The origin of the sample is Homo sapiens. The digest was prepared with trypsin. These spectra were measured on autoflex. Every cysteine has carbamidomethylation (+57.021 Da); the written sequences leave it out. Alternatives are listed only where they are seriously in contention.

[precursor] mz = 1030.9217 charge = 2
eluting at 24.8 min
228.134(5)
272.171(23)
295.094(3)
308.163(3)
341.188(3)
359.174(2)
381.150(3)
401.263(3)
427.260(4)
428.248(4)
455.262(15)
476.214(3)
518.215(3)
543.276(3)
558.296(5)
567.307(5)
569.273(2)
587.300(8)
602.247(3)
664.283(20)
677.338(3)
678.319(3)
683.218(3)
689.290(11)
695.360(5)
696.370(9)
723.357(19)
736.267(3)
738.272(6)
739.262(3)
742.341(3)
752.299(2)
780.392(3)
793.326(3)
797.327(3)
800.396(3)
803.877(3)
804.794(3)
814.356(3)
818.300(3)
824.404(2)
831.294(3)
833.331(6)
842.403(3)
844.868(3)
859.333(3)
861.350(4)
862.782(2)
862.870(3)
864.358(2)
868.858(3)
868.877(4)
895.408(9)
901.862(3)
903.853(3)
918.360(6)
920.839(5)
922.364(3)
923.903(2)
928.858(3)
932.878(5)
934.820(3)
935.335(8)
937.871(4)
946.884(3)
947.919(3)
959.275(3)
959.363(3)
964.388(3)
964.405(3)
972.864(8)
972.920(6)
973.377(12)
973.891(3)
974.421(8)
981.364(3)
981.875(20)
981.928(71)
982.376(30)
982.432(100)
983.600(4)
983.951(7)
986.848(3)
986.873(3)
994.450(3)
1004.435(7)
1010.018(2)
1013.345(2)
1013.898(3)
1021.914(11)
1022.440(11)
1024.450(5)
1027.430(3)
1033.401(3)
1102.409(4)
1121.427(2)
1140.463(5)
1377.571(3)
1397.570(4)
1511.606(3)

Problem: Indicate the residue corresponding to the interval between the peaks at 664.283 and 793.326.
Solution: Spacing 129.043 -> glutamate (E), residue mass 129.043.

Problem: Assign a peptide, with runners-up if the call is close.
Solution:
* VQNLMHGDEDEEPQS(+79.97)PR - 99%

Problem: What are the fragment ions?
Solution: 272.171 -> y2; 664.283 -> y5; 793.326 -> y6; 922.364 -> y7; 738.272 -> y12^2; 228.134 -> b2; 455.262 -> b4; 723.357 -> b6; 780.392 -> b7; 895.408 -> b8; 1024.450 -> b9; 1397.570 -> b12; 341.188 -> y3-H3PO4; 695.360 -> y6-H3PO4; 824.404 -> y7-H3PO4; 1377.571 -> y12-H3PO4; 689.290 -> y12-H3PO4^2; 972.864 -> y16-NH3^2; 569.273 -> b5-NH3; 935.335 -> b16-NH3^2; 981.928 -> prec-H3PO4^2; 1021.914 -> prec-H2O^2; 359.174 -> internal NLM; 982.432 -> prec-H3PO4^2 isotope